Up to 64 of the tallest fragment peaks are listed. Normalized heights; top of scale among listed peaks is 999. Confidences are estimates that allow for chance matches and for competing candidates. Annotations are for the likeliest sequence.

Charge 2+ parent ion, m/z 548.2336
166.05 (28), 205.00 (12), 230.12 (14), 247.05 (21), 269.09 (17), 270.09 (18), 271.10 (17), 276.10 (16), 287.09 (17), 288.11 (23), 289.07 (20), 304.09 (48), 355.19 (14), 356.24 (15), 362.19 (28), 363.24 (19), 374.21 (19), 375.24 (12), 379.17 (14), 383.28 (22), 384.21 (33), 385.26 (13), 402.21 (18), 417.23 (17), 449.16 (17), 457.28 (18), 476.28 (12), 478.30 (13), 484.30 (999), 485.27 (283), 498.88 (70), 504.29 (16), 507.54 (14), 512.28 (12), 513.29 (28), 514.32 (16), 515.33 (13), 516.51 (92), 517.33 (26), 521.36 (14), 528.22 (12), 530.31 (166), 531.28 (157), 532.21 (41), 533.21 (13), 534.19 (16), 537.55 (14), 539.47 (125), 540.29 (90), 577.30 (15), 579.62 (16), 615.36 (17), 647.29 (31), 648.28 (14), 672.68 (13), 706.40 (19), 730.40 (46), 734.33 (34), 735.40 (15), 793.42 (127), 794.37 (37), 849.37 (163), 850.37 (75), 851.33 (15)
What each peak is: 304.09 y2 +ER, 647.29 y5 +N(+0.98)DI, 734.33 y6 +S, 849.37 y7 +D, 498.88 y8++ +M(+15.99), 247.05 b2 +VM(+15.99), 362.19 b3 +D, 539.47 p-H2O++, 648.28 y5 isotope, 735.40 y6 isotope, 850.37 y7 isotope
Putative peptide: VM(+15.99)DSN(+0.98)DIER (90%)
Theoretical neutral mass: 1094.4550 Da | Cleavages seen: 5 of 8 | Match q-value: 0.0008 | Precursor neutral mass: 1094.453 Da | Order not shown by the fragments: N5-I7, E8-R9

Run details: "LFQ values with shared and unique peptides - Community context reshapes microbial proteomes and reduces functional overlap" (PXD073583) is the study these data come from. The sample: medium: YCFA medium. Protease used: trypsin. For these spectra the fragmentation method was CID. Fragment masses are of low resolution, good to about 0.5 m/z.